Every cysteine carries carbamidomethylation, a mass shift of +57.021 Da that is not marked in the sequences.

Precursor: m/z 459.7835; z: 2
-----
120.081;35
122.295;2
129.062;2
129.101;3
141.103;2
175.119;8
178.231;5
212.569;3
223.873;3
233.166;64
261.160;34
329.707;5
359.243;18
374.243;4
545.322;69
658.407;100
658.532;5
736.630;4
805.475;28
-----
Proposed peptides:
1. LFIWALR	98%
Modified residues: none
Calculated mass: 917.5487 Da
Precursor error: +4.1 ppm
Matched intensity: 93%
Bonds covered: 5 of 6
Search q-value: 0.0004
Observed mass: 917.552 Da
Ions assigned: 175.119 -> y1 | 359.243 -> y3 | 545.322 -> y4 | 658.407 -> y5 | 329.707 -> y5++ | 805.475 -> y6 | 261.160 -> b2 | 374.243 -> b3 | 233.166 -> a2 | 120.081 -> imm(F)

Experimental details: For digestion, trypsin was used. Acquired on Orbitrap Fusion Lumos with HCD.